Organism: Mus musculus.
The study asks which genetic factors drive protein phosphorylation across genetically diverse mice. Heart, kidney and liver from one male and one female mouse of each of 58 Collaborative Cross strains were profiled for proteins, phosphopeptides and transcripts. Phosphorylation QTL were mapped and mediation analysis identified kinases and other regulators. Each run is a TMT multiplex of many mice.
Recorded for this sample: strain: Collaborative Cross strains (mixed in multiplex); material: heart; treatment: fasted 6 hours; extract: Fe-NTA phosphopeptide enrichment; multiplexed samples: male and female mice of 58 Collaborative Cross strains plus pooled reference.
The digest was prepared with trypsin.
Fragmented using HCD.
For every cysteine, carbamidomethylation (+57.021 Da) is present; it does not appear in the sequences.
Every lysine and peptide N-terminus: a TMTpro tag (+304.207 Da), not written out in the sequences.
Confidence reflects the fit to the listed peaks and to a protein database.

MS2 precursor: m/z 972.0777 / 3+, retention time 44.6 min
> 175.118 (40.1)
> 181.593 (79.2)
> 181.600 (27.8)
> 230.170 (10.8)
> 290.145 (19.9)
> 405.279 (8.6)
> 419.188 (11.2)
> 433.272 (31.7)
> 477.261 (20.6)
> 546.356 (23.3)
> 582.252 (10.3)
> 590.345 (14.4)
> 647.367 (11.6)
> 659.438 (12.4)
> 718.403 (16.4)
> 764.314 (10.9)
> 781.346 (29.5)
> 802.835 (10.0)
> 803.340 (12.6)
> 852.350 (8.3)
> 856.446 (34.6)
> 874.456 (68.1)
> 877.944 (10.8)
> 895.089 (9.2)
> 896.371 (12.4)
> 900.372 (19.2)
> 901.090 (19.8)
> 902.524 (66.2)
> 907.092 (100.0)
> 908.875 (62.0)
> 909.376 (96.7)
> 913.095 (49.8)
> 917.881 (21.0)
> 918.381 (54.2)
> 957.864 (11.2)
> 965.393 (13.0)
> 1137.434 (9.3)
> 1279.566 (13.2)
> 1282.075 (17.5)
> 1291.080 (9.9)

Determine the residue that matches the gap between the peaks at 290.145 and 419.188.
Difference 129.043, in line with glutamate (E) (residue mass 129.043).

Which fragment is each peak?
m/z 902.52: b5
m/z 175.12: y1
m/z 433.27: b1
m/z 781.35: y6
m/z 546.36: b2
m/z 290.15: y2
m/z 965.39: y8-H3PO4
m/z 659.44: b3
m/z 896.37: y7
m/z 957.86: y17-H3PO4²⁺
m/z 419.19: y3
m/z 764.31: y6-NH3
m/z 582.25: y4
m/z 1137.43: y10-H3PO4
m/z 405.28: a1

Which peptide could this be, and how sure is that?
* QILQDPDRGGQS(+79.97)GDS(+79.97)DQAYEDR	very strong

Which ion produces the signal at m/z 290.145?
m/z 290.145 = y2; the last 2 residues (DR), charge 1+.

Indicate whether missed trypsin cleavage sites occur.
1 missed, following R8.